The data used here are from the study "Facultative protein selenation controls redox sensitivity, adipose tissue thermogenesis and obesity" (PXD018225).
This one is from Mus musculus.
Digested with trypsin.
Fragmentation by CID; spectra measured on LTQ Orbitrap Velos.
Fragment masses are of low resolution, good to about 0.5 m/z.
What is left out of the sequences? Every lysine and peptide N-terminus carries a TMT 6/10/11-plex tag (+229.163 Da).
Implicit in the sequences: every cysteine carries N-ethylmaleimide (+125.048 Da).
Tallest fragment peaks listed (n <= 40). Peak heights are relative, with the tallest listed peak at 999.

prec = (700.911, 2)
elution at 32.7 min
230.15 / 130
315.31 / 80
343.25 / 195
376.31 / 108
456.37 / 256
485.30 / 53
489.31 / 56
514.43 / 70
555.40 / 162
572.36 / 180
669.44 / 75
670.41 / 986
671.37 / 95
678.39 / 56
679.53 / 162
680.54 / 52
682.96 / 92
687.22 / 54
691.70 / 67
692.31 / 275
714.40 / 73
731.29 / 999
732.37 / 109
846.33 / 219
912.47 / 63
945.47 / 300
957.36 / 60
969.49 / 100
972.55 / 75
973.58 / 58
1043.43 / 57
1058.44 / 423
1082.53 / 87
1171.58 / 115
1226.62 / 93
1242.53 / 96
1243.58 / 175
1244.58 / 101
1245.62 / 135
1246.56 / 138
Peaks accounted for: {"a1": 315.31, "b1": 343.25, "b2": 456.37, "y5": 489.31, "b3": 555.40, "b4": 670.41, "b4 isotope": 671.37, "parent-H2O++": 691.70, "y7-NH3": 714.40, "y7": 731.29, "y7 isotope": 732.37, "y8": 846.33, "b6": 912.47, "y9": 945.47, "b7": 969.49, "y10": 1058.44, "b8": 1082.53, "b10": 1226.62}
First choice: LLVDNQGLSGR [firm]
Modifications: only the fixed ones | Elemental formula: C57[13C]4H106N17[15N]O19 | Matched intensity: 65% | Bonds covered: 8 of 10 | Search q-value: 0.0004 | Source protein: SAM and SH3 domain-containing protein 1 (Sash1, P59808) | Location: 703-713 | Taxon: Mus musculus | Stretches of unproven order: N5-Q6, S9-G10